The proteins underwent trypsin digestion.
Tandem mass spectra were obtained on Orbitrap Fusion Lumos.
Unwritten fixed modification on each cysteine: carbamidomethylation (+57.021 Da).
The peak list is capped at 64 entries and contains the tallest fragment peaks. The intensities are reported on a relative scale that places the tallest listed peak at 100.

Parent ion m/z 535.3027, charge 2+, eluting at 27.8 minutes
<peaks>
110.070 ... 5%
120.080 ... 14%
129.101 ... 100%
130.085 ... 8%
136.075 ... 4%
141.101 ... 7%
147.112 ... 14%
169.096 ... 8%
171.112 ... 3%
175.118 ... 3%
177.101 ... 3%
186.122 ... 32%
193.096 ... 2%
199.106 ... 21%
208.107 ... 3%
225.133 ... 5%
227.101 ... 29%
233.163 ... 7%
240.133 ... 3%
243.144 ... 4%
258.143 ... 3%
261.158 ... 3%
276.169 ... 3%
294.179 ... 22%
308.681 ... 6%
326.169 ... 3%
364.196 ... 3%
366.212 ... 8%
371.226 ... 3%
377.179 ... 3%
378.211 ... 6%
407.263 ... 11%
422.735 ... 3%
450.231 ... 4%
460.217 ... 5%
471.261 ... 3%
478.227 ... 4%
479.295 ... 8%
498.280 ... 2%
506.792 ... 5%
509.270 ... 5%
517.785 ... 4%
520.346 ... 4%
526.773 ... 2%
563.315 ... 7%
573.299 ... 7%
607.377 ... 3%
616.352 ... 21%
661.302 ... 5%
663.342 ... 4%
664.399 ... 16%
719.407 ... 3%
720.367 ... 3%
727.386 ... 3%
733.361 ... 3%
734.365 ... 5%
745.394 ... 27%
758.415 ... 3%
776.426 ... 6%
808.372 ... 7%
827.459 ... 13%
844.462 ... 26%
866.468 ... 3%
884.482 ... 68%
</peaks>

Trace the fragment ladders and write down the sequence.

The neutral mass of the precursor (m/z 535.3027, 2+) is 1068.591 Da.

y series, C-terminal end first, starting from the mass of water plus a proton (19.018):
y1 147.112: +128.094 = K
y2 294.179: +147.067 = F
y3 407.263: +113.084 = L/I
y4 520.346: +113.083 = L/I
y5 607.377: +87.031 = S
y6 664.399: +57.022 = G
y7 827.459: +163.060 = Y
y8 884.482: +57.023 = G
Between the last y ion and the whole peptide (MH+): 185.12 = tentatively G + K, order unknown

b series (read from the N-terminus; start 1.007, a proton):
b2 186.122: +185.115 = tentatively G + K, order unknown
b3 243.144: +57.022 = G
b? 663.342: +420.198 = a gap, left open
b? 776.426: +113.084 = L/I
Whole peptide (MH+, less water) minus the last b ion: 275.16 = tentatively F + K, order unknown

Result: (185.115 Da)GYGSLLFK, incomplete where a mass is shown. Read L as L or I.

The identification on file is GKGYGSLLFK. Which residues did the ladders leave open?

185.115 Da is GK, whose residues add up to 185.116.
Whole peptide: calculated 1068.597 Da, measured 1068.591.

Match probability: 0.99
Interpreted peaks: 129.101 [y1-H2O] | 884.482 [y8] | 186.122 [b2] | 294.179 [y2] | 664.399 [y6] | 120.080 [immonium F] | 147.112 [y1] | 827.459 [y7] | 407.263 [y3] | 169.096 [b2-NH3] | 130.085 [y1-NH3] | 776.426 [b8] | 225.133 [b3-H2O] | 506.792 [y9²⁺] | 136.075 [immonium Y] | 520.346 [y4] | 663.342 [b7] | 243.144 [b3] | 276.169 [y2-H2O] | 371.226 [internal-GSLL] | 240.133 [internal-GSL-H2O] | 607.377 [y5] | 258.143 [internal-GSL] | 758.415 [b8-H2O] | 866.468 [y8-H2O] | 498.280 [y9-NH3²⁺]